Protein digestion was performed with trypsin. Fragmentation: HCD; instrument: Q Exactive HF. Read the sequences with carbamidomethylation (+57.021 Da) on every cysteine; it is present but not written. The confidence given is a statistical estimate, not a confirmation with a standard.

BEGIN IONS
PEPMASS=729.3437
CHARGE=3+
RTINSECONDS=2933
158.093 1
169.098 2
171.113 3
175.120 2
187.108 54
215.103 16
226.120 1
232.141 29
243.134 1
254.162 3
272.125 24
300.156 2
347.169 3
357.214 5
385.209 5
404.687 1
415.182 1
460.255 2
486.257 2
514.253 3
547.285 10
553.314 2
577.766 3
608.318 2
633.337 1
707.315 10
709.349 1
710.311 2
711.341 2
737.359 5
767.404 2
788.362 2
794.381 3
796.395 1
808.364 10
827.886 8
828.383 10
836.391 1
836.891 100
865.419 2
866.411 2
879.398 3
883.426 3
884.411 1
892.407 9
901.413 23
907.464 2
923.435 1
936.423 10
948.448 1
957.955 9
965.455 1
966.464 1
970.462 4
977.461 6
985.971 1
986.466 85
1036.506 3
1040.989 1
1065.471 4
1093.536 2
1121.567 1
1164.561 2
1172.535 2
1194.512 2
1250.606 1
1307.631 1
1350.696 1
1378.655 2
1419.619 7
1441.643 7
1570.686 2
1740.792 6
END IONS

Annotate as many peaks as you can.
836.891 [y15^2]; 986.466 [y18^2]; 187.108 [a2]; 232.141 [y2]; 272.125 [b3]; 901.413 [y16^2]; 215.103 [b2]; 808.364 [y7]; 828.383 [y15-17^2]; 936.423 [y9]; 707.315 [y6]; 547.285 [y5]; 957.955 [y17^2]; 892.407 [y16-18^2]; 827.886 [y15-18^2]; 1419.619 [y13]; 977.461 [y18-18^2]; 385.209 [b4]; 737.359 [internal PRPQEE]; 357.214 [a4]; 1065.471 [y10]; 254.162 [internal PR]; 347.169 [y3]; 171.113 [internal GL]; 879.398 [y8]; 514.253 [b5]; 460.255 [y4]; 608.318 [internal PRPQE]; 300.156 [internal GLE]; 710.311 [y13^2]; 175.120 [y1]; 486.257 [a5]; 767.404 [b7]; 788.362 [y14^2]; 1378.655 [b13]; 1194.512 [y11]; 243.134 [internal LE]; 1121.567 [b10]; 158.093 [y1-17]; 1250.606 [b11]; 1307.631 [b12]; 404.687 [y7^2]; 226.120 [internal PQ]

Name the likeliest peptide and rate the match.
DVGLEPRPQEEGATCSIDGR, probability 99%